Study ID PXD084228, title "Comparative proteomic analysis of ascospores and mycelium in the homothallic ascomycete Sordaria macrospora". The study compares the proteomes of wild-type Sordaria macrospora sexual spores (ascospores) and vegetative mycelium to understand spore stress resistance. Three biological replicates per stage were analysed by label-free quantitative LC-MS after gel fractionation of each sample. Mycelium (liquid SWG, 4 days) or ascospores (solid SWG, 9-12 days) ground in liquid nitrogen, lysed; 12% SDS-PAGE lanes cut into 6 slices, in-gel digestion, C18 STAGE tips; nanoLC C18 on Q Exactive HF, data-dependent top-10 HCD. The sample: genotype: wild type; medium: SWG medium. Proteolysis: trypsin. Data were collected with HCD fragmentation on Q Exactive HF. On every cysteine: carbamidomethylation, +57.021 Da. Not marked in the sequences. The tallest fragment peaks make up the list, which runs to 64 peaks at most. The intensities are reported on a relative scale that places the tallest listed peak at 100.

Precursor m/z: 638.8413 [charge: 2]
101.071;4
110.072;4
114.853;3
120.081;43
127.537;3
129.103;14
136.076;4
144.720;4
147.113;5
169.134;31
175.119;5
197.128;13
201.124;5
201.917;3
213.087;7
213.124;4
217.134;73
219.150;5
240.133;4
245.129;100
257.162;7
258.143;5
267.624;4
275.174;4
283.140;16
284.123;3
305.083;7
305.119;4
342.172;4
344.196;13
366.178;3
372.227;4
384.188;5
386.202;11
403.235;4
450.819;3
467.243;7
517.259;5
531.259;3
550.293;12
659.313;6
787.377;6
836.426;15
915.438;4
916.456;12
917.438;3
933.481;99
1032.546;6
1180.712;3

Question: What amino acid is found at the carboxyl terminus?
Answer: It is lysine (K).

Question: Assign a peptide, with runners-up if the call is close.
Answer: {"FPVPGQTFQQK": "almost certain, 99%"}

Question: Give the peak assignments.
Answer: 101.071 = imm. Q, 120.081 = imm. F, 129.103 = y1-H2O, 147.113 = y1, 169.134 = int PV-CO, 197.128 = int PV, 217.134 = a2, 245.129 = b2, 257.162 = y2-H2O, 258.143 = y2-NH3, 275.174 = y2, 283.140 = int PGQ, 344.196 = b3, 384.188 = int PGQT, 386.202 = y3-NH3, 403.235 = y3, 467.243 = y8(2+), 531.259 = int PGQTF, 550.293 = y4, 659.313 = int PGQTFQ, 836.426 = y7, 916.456 = y8-NH3, 933.481 = y8, 1032.546 = y9

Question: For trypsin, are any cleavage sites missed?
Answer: There are none.

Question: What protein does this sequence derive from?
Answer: YCII-related domain-containing protein (SMACR_05525, A0A8S8ZXJ2), residues 179 to 189.

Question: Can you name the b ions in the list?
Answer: b2 and b3.